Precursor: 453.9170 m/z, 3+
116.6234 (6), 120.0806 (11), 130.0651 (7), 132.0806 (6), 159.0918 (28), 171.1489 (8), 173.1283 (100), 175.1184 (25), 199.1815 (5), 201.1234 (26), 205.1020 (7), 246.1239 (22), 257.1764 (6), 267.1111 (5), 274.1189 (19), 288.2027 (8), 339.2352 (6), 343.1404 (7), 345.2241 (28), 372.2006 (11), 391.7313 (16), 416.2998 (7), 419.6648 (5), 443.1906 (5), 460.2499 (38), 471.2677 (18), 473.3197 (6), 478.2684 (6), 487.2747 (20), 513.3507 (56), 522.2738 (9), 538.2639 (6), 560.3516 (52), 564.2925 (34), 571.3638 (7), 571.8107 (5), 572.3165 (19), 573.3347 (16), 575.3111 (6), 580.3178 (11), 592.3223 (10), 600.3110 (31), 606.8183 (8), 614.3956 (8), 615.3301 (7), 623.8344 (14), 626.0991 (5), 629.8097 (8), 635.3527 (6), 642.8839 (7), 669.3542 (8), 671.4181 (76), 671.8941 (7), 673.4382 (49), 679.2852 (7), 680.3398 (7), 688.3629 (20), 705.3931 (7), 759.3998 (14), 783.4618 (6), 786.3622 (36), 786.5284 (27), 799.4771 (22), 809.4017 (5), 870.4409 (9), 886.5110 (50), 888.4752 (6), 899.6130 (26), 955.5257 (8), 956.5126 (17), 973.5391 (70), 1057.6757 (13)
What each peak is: 159.0918 [imm. W] | 173.1283 [a2+] | 175.1184 [y1+] | 201.1234 [b2+] | 246.1239 [internal SW-CO] | 257.1764 [y4++] | 274.1189 [internal SW] | 391.7313 [y7-NH3++] | 416.2998 [y3+] | 478.2684 [y9-H2O++] | 487.2747 [y9++] | 513.3507 [y4+] | 571.8107 [y10-NH3++] | 580.3178 [y10++] | 614.3956 [y5+] | 623.8344 [y11++] | 671.4181 [y6+] | 799.4771 [y7+] | 886.5110 [y8+] | 955.5257 [y9-H2O+] | 956.5126 [y9-NH3+] | 973.5391 [y9+]
Candidates, best first:
1. LSWSSQGTPLKR, probability 0.99
Theoretical neutral mass: 1358.7306 Da | Precursor mass error: -1.1 ppm | Share of listed intensity explained: 48% | Backbone bonds with an ion: 10 of 11 | Taxon: Rattus norvegicus | Observed mass: 1358.729 Da

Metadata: Source species: Rattus norvegicus. Protease used: trypsin. Instrument: Orbitrap Exploris 480, HCD.